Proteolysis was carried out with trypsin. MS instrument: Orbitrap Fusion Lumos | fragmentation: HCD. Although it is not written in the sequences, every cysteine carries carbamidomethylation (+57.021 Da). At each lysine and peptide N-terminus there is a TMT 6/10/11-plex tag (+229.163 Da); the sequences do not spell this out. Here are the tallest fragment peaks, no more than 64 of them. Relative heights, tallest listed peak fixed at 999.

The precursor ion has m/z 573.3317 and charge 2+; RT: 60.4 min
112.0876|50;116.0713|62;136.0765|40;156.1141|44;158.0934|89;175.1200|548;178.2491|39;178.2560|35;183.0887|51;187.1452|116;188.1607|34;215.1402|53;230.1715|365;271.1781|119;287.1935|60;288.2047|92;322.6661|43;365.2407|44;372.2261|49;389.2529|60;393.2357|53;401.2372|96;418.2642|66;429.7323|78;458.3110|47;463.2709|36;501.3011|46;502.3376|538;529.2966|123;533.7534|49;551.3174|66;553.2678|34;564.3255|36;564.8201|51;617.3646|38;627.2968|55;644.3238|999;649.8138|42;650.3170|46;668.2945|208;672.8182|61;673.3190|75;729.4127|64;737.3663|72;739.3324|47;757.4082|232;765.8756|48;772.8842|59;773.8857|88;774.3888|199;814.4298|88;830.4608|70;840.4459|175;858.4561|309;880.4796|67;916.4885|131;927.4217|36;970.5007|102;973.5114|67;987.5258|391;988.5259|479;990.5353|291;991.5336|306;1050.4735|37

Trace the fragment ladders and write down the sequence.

Precursor record: m/z 573.3317 | charge 2+ | neutral mass 1144.649 Da.

Series: y; read from: C-terminus; start: water plus a proton (19.018):
y1 175.1200: +156.1022 = R
y2 288.2047: +113.0847 = L/I
y3 389.2529: +101.0482 = T
y4 502.3376: +113.0847 = L/I
y5 617.3646: +115.0270 = D
From the final y ion to the whole peptide (MH+): 528.29 = a gap, not read here

Reading the b ions from the N-terminus, with a proton (1.007) as the start:
b1 287.1935: +286.1862 = G with the terminal +229.16
b2 401.2372: +114.0437 = N
b3 529.2966: +128.0594 = Q
b4 644.3238: +115.0272 = D
b5 757.4082: +113.0844 = L/I
b6 858.4561: +101.0479 = T
Whole peptide (MH+, less water) minus the last b ion: 269.19 = possibly L/I + R

Result: GNQDLTIR, 1144.640 Da (calculated). Telling L from I takes more than these masses.

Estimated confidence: 0.99
Explained peaks: y1 +R at 175.1200; y2 +I at 288.2047; y3 +T at 389.2529; y4 +L at 502.3376; y5 +D at 617.3646; b1 +G at 287.1935; b2 +N at 401.2372; b3 +Q at 529.2966; b4 +D at 644.3238; b5 +L at 757.4082; b6 +T at 858.4561; y1-NH3 at 158.0934; y2-NH3 at 271.1781; y3-NH3 at 372.2261; b4-NH3 at 627.2968; b6-H2O at 840.4459; a3 at 501.3011; a5 at 729.4127; a6 at 830.4608; p-H2O²⁺ at 564.3255; p-NH3²⁺ at 564.8201; LT-CO internal at 187.1452; LT internal at 215.1402; Imm-R-NH3 at 112.0876; intact tag at 230.1715